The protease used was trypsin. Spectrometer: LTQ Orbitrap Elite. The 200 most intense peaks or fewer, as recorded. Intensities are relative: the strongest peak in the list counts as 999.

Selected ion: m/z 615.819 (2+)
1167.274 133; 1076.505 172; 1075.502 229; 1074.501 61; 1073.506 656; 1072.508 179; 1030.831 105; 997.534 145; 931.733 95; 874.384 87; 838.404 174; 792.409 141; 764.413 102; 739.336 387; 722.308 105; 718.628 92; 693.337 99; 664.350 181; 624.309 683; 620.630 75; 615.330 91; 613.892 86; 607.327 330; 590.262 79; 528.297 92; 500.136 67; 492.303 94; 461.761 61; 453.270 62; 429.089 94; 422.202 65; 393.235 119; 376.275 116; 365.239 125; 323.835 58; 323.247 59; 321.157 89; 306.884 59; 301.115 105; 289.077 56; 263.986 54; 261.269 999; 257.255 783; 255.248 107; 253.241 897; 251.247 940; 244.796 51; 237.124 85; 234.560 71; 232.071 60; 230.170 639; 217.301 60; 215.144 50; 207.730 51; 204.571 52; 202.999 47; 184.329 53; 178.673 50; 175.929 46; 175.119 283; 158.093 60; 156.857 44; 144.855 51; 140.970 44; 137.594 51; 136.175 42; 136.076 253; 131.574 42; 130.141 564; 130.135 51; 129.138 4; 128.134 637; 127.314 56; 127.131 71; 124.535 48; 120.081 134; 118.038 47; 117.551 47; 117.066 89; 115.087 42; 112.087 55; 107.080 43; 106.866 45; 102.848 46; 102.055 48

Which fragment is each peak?
- 175.119: y1
- 624.309: y5
- 739.336: y6
- 838.404: y7
- 393.235: b1
- 492.303: b2
- 607.327: b3
- 664.350: b4
- 792.409: b5
- 158.093: y1-NH3
- 321.157: y2-NH3
- 422.202: y3-NH3
- 722.308: y6-NH3
- 365.239: a1
- 764.413: a5
- 301.115: internal N(deam)GQ
- 112.087: Imm-R-NH3
- 136.076: Imm-Y
- 230.170: whole tag
- 127.131: reporter ion
- 128.134: reporter ion
- 129.138: reporter ion
- 130.135: reporter ion
- 130.141: reporter ion

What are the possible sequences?
(tmt)-YVN(deam)GQTYR
Conf.: 0.99

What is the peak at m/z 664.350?
m/z 664.350 is labelled b4, which refers to the first 4 residues (YVNG), charge 1+.

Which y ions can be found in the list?
y1, y5, y6 and y7.

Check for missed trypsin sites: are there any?
Missed sites: 0.